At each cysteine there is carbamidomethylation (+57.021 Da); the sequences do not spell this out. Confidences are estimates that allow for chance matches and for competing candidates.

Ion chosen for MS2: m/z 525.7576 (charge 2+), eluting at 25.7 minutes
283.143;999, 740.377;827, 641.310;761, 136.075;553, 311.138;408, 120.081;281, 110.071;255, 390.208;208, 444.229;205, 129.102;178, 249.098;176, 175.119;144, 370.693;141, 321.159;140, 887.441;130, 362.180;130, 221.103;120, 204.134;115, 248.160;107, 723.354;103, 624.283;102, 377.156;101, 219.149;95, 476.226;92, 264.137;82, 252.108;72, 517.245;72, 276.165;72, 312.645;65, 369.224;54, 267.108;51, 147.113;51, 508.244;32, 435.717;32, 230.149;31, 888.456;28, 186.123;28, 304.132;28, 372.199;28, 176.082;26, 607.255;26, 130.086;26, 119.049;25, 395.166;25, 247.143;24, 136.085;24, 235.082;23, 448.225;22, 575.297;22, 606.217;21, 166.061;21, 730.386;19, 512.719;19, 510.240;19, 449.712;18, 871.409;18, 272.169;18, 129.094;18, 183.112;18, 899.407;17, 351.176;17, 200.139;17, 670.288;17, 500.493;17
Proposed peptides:
#1 YFVNHNTR | 99%
Calculated mass: 1049.5043 Da
Organism: Homo sapiens
Stretches of unproven order: none
Annotated peaks:
283.143;999 = a2, 740.377;827 = y6, 641.310;761 = y5, 136.075;553 = Imm-Y, 311.138;408 = b2, 120.081;281 = Imm-F, 110.071;255 = Imm-H, 390.208;208 = y3, 444.229;205 = y7^2+, 129.102;178 = ?, 249.098;176 = ?, 175.119;144 = y1, 370.693;141 = y6^2+, 321.159;140 = y5^2+, 887.441;130 = y7, 362.180;130 = y6-17^2+, 221.103;120 = ?, 204.134;115 = ?, 248.160;107 = ?, 723.354;103 = y6-17, 624.283;102 = y5-17, 377.156;101 = ?, 219.149;95 = int(FV-28), 476.226;92 = ?, 264.137;82 = y4^2+, 252.108;72 = int(NH), 517.245;72 = p-17^2+, 276.165;72 = y2, 312.645;65 = y5-17^2+, 369.224;54 = ?, 267.108;51 = ?, 147.113;51 = ?, 508.244;32 = ?, 435.717;32 = y7-17^2+, 230.149;31 = ?, 888.456;28 = ?, 186.123;28 = ?, 304.132;28 = ?, 372.199;28 = y3-18, 176.082;26 = ?, 607.255;26 = ?, 130.086;26 = ?, 119.049;25 = ?, 395.166;25 = ?, 247.143;24 = int(FV), 136.085;24 = ?, 235.082;23 = ?, 448.225;22 = ?, 575.297;22 = ?, 606.217;21 = ?, 166.061;21 = ?, 730.386;19 = ?, 512.719;19 = ?, 510.240;19 = y4-17, 449.712;18 = ?, 871.409;18 = ?, 272.169;18 = ?, 129.094;18 = ?, 183.112;18 = ?, 899.407;17 = ?, 351.176;17 = int(VNH), 200.139;17 = ?, 670.288;17 = ?, 500.493;17 = ?

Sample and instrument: The biological material was derived from Homo sapiens. Ions fragmented via HCD.